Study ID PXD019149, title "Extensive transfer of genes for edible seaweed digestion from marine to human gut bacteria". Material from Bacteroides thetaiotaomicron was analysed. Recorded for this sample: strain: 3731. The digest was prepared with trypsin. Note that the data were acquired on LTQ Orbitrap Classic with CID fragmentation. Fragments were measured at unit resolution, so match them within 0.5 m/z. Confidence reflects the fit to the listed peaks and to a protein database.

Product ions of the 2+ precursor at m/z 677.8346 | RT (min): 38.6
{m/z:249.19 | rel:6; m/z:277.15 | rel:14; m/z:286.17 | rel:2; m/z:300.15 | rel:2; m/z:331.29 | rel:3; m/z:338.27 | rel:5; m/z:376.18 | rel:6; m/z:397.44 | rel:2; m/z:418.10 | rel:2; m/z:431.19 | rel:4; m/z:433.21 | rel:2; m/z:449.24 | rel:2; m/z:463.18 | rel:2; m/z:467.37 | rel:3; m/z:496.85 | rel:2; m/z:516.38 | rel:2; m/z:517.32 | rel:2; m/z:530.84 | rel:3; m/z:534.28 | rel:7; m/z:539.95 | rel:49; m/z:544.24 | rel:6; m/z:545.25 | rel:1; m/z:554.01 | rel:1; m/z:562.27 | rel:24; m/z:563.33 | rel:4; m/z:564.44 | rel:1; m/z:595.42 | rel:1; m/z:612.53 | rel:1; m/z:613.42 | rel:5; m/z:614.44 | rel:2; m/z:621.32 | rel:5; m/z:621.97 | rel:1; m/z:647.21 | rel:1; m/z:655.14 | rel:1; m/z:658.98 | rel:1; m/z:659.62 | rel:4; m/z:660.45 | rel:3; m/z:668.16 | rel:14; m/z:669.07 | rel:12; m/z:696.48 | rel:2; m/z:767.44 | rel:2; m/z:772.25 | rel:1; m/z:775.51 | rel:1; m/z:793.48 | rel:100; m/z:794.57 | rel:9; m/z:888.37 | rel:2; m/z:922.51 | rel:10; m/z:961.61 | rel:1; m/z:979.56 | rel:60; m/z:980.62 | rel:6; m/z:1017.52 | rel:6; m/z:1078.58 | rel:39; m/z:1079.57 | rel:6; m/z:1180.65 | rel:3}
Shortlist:
  IYVGEPTQEYR: 0.99
Modifications: none
Calculated monoisotopic mass: 1353.6565 Da
Precursor error: -1.4 ppm
Matched intensity: 83%
Bond coverage: 8 of 10
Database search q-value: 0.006
Precursor neutral mass: 1353.655 Da
Specificity: one end was not made by the enzyme
Residues the ladder does not order: P6-Q8
Ions assigned:
{m/z:249.19 | rel:6 | ann:a2; m/z:277.15 | rel:14 | ann:b2; m/z:286.17 | rel:2 | ann:unassigned; m/z:300.15 | rel:2 | ann:unassigned; m/z:331.29 | rel:3 | ann:unassigned; m/z:338.27 | rel:5 | ann:y2; m/z:376.18 | rel:6 | ann:b3; m/z:397.44 | rel:2 | ann:unassigned; m/z:418.10 | rel:2 | ann:unassigned; m/z:431.19 | rel:4 | ann:unassigned; m/z:433.21 | rel:2 | ann:unassigned; m/z:449.24 | rel:2 | ann:y3-H2O; m/z:463.18 | rel:2 | ann:unassigned; m/z:467.37 | rel:3 | ann:y3; m/z:496.85 | rel:2 | ann:unassigned; m/z:516.38 | rel:2 | ann:unassigned; m/z:517.32 | rel:2 | ann:unassigned; m/z:530.84 | rel:3 | ann:y9-H2O++; m/z:534.28 | rel:7 | ann:a5; m/z:539.95 | rel:49 | ann:y9++; m/z:544.24 | rel:6 | ann:b5-H2O; m/z:545.25 | rel:1 | ann:b5-H2O iso1; m/z:554.01 | rel:1 | ann:unassigned; m/z:562.27 | rel:24 | ann:b5; m/z:563.33 | rel:4 | ann:b5 iso1; m/z:564.44 | rel:1 | ann:unassigned; m/z:595.42 | rel:1 | ann:unassigned; m/z:612.53 | rel:1 | ann:unassigned; m/z:613.42 | rel:5 | ann:unassigned; m/z:614.44 | rel:2 | ann:unassigned; m/z:621.32 | rel:5 | ann:y10++; m/z:621.97 | rel:1 | ann:unassigned; m/z:647.21 | rel:1 | ann:unassigned; m/z:655.14 | rel:1 | ann:unassigned; m/z:658.98 | rel:1 | ann:unassigned; m/z:659.62 | rel:4 | ann:unassigned; m/z:660.45 | rel:3 | ann:unassigned; m/z:668.16 | rel:14 | ann:unassigned; m/z:669.07 | rel:12 | ann:unassigned; m/z:696.48 | rel:2 | ann:unassigned; m/z:767.44 | rel:2 | ann:unassigned; m/z:772.25 | rel:1 | ann:unassigned; m/z:775.51 | rel:1 | ann:unassigned; m/z:793.48 | rel:100 | ann:y6; m/z:794.57 | rel:9 | ann:y6 iso1; m/z:888.37 | rel:2 | ann:b8; m/z:922.51 | rel:10 | ann:y7; m/z:961.61 | rel:1 | ann:unassigned; m/z:979.56 | rel:60 | ann:y8; m/z:980.62 | rel:6 | ann:y8 iso1; m/z:1017.52 | rel:6 | ann:b9; m/z:1078.58 | rel:39 | ann:y9; m/z:1079.57 | rel:6 | ann:y9 iso1; m/z:1180.65 | rel:3 | ann:b10}